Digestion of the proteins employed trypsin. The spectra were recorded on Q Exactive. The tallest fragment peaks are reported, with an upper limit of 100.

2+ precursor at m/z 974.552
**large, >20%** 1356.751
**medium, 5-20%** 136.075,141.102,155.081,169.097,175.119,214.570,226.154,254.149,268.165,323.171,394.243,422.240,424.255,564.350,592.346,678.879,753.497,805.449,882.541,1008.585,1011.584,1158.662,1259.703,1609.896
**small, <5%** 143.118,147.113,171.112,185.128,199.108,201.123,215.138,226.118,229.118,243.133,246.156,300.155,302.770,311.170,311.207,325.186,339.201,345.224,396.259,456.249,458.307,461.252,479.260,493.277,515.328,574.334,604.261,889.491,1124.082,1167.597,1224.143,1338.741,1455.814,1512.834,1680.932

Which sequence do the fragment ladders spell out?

Precursor m/z = 974.552, charge = 2+, neutral mass = 1947.089 Da.

For the y series, read from the C-terminus and start from water plus a proton (19.018):
y1 175.119: +156.101 = R
y2 246.156: +71.037 = A
y3 345.224: +99.068 = V
y4 458.307: +113.083 = L/I
y? 753.497: +295.190 = unidentified residues
y? 882.541: +129.044 = E
y? 1011.584: +129.043 = E
y? 1158.662: +147.078 = F
y? 1259.703: +101.041 = T
y? 1356.751: +97.048 = P
y? 1455.814: +99.063 = V
y? 1512.834: +57.020 = G
y? 1609.896: +97.062 = P
y? 1680.932: +71.036 = A
How far from the last y ion to MH+? 267.16 = unidentified residues

b fragments, read from the N-terminus, starting with one proton (1.007):
b2 171.112: +170.105 = maybe A + V, or G + L/I; order not shown
b3 268.165: +97.053 = P
b4 339.201: +71.036 = A
b6 493.277: +154.076 = maybe G + P; order not shown
b7 592.346: +99.069 = V

These singly charged ions give only part of the sequence: [170.105 Da]PAPGVPTFEE[295.190 Da]LVAR. Mass does not tell L from I, so L stands for either.

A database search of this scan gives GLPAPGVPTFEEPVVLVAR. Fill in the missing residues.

Gap 170.105 -> GL (170.106)
Gap 295.190 -> PVV (295.190)
Peptide mass: 1947.083 Da (calculated).

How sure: confident, 99%
Peak identities:
* 175.119 = y1
* 246.156 = y2
* 345.224 = y3
* 458.307 = y4
* 753.497 = y7
* 882.541 = y8
* 1011.584 = y9
* 1158.662 = y10
* 1259.703 = y11
* 1356.751 = y12
* 678.879 = y12^2
* 1455.814 = y13
* 1512.834 = y14
* 1609.896 = y15
* 805.449 = y15^2
* 1680.932 = y16
* 889.491 = y17^2
* 171.112 = b2
* 268.165 = b3
* 339.201 = b4
* 493.277 = b6
* 592.346 = b7
* 1338.741 = y12-H2O
* 574.334 = b7-H2O
* 143.118 = a2
* 311.207 = a4
* 564.350 = a7
* 141.102 = internal PA-CO
* 155.081 = internal PG
* 169.097 = internal PA
* 199.108 = internal PT
* 226.118 = internal APG
* 254.149 = internal PGV
* 323.171 = internal PAPG
* 325.186 = internal APGV
* 422.240 = internal PAPGV
* 604.261 = internal PTFEE